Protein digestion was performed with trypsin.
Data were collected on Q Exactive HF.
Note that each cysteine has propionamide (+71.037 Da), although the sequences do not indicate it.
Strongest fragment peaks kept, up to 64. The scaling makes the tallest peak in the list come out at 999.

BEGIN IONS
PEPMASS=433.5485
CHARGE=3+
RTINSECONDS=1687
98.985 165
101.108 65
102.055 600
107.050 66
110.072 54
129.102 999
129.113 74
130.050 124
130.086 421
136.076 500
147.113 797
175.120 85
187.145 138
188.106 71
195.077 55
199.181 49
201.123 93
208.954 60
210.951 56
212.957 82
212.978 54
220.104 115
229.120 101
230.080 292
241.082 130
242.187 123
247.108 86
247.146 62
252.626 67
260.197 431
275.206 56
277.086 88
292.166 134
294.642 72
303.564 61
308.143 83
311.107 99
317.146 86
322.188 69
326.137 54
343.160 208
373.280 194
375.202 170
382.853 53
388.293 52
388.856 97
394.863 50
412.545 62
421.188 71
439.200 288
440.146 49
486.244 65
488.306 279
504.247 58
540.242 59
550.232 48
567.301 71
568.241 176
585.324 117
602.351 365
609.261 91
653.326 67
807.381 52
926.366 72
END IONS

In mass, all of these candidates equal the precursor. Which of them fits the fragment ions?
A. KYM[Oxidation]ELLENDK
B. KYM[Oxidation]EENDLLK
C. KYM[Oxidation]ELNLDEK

Option B: KYM[Oxidation]EENDLLK. How many b and y ions does each candidate match? 6 for A, 12 for B and 6 for C.

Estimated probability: 0.99
Labelled peaks: a1 = 101.108, Imm-E = 102.055, y1-H2O = 129.102, y1-NH3 = 130.086, Imm-Y = 136.076, y1 = 147.113, y3 2+ = 187.145, internal-DL-CO = 201.123, b3 2+ = 220.104, internal-DL = 229.120, y2-H2O = 242.187, y2 = 260.197, internal-M[Oxidation]E = 277.086, b2 = 292.166, internal-YM[Oxidation] = 311.107, internal-NDL = 343.160, y3 = 373.280, b3-CH4SO = 375.202, b3-H2O = 421.188, b3 = 439.200, internal-YM[Oxidation]E = 440.146, y4 = 488.306, y8 2+ = 504.247, b4-H2O = 550.232, b4 = 568.241, y5-NH3 = 585.324, y5 = 602.351, b7 = 926.366